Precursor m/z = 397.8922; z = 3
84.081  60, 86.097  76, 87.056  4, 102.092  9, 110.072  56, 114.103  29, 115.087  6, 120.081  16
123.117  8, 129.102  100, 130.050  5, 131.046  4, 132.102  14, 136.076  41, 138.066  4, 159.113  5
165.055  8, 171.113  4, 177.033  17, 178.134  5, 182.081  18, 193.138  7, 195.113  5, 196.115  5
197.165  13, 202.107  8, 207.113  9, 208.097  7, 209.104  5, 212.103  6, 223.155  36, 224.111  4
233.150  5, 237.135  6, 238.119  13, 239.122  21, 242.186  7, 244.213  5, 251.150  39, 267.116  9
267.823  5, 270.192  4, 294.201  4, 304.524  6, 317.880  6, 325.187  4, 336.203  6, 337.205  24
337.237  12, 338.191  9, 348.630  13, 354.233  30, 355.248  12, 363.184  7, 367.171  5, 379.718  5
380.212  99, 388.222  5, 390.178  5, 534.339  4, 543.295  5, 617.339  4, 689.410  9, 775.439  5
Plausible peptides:
* HLPNIKVHAY [0.90]
Theoretical neutral mass: 1190.6560 Da | Error: -1.1 ppm | Cleavages seen: 4 of 9 | From protein: F-box/LRR-repeat protein 20 (FBXL20, Q96IG2) | Neutral mass: 1190.655 Da | Stretches of unproven order: H1-L2, P3-I5, K6-V7, H8-A9
Interpreted peaks: 84.08 = Imm-K-NH3; 86.10 = Imm-L/I; 87.06 = Imm-N; 110.07 = Imm-H; 136.08 = Imm-Y; 182.08 = y1; 223.16 = a2; 251.15 = b2; 325.19 = internal LPN; 390.18 = y3; 617.34 = y5; 689.41 = internal PNIKVH

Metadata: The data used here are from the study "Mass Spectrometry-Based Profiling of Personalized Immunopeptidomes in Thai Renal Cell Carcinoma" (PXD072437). Derived from Homo sapiens. Tissue pulverised and lysed; HLA class I complexes immunopurified with W6/32 antibody on Protein G; peptides eluted in 10% acetic acid; offline RP-HPLC into 11 pooled fractions; nano LC-MS/MS on Q Exactive, label-free. Experimental condition: material: kidney tumour tissue; clinical group: renal cell carcinoma; extract: HLA class I immunopeptides (W6/32 immunoprecipitation); fraction: 2. No enzymatic digestion preceded the measurement of these peptides. Instrument = Q Exactive HF.